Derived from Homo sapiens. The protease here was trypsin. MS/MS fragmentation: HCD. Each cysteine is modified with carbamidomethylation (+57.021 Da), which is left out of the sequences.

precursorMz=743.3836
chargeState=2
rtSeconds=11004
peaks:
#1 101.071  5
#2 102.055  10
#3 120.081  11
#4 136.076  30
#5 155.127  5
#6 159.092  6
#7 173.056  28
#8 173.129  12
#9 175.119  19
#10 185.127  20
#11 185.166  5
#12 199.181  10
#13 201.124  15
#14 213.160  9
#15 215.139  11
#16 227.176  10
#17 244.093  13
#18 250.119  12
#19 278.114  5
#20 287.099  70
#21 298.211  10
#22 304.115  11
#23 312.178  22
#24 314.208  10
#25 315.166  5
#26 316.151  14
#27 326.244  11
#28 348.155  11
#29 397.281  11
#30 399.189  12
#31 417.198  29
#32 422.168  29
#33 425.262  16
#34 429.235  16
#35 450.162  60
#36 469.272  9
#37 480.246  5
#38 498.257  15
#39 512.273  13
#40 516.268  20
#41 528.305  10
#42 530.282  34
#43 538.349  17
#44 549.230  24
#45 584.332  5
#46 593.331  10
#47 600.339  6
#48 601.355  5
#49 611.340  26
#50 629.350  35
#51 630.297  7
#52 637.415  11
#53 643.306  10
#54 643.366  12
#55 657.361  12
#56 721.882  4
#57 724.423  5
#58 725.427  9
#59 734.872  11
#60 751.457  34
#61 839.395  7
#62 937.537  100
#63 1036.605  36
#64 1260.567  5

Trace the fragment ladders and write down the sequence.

Precursor record: m/z 743.3836 | charge 2+ | neutral mass 1484.753 Da.

From the C-terminus, the y series, with water plus one proton (19.018) as its origin:
y1 175.119: +156.101 = R
y2 312.178: +137.059 = H
y3 425.262: +113.084 = L/I
y4 538.349: +113.087 = L/I
y5 637.415: +99.066 = V
y6 751.457: +114.042 = N
y7 937.537: +186.080 = W
y8 1036.605: +99.068 = V
From: last y ion; to: whole peptide (MH+); difference: 449.15 = an unresolved gap

Start at 1.007 (a proton) and follow the b series from the N-terminus:
b ion 173.056: +172.049 = a gap consistent with D + G
b ion 287.099: +114.043 = N
b ion 450.162: +163.063 = Y
b ion 549.230: +99.068 = V

These singly charged ions give only part of the sequence: <gap 172.049>NYVWNVLLHR. L stands for leucine or isoleucine, which have the same mass.

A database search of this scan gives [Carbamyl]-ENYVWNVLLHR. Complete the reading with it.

The gap of 172.049 is [Carbamyl]-E, calculated 172.048.
The whole peptide comes to 1484.752 Da, against 1484.753 measured.

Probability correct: 99%
Annotated peaks:
175.119 y1
312.178 y2
425.262 y3
538.349 y4
637.415 y5
751.457 y6
937.537 y7
469.272 y7^2+
1036.605 y8
600.339 y9^2+
657.361 y10^2+
173.056 b1
287.099 b2
450.162 b3
549.230 b4
422.168 a3
734.872 precursor-17^2+
185.166 int(VL-28)
199.181 int(LL-28)
213.160 int(VL)
227.176 int(LL)
250.119 int(NY-28)
278.114 int(NY)
326.244 int(VLL)
102.055 immonium E
136.076 immonium Y
159.092 immonium W